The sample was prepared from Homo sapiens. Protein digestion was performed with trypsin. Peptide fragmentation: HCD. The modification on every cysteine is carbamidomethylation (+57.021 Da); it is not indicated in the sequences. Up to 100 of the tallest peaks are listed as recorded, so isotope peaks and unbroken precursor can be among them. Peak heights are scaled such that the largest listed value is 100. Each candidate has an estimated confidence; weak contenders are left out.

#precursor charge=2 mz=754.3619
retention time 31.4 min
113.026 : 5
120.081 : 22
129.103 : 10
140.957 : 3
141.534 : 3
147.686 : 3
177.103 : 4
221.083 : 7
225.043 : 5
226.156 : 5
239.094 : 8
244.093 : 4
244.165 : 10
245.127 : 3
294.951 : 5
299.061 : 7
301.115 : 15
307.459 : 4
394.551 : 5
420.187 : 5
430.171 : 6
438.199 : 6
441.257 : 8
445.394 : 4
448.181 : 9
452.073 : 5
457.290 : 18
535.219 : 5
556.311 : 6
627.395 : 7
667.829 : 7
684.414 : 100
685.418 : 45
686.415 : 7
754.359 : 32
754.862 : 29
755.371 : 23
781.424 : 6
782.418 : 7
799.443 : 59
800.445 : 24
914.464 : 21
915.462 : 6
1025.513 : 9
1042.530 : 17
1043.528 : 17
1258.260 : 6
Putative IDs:
#1 SSSGFQDDGGLGRPK (secure)
Calculated mass: 1506.7063 Da
Mass error: +2.0 ppm
Matched intensity: 78%
Bonds covered: 7 of 14
Protein: Cancer/testis antigen 55 (CT55, Q8WUE5)
Position in protein: 242-256
Stretches of unproven order: S1-F5, G10-L11, G12-R13, P14-K15
Fragment annotation:
ion	m/z
imm. F	120.081
y1-H2O+	129.103
y2-H2O+	226.156
b3-H2O+	244.093
y2+	244.165
b4-H2O+	301.115
internal-SGFQ	420.187
b5-H2O+	448.181
y4+	457.290
y6+	627.395
y7+	684.414
y7+ iso1	685.418
y7+ iso2	686.415
parent++	754.359
parent++ iso1	754.862
y8-H2O+	781.424
y8-NH3+	782.418
y8+	799.443
y8+ iso1	800.445
y9+	914.464
y9+ iso1	915.462
y10-NH3+	1025.513
y10+	1042.530
y10+ iso1	1043.528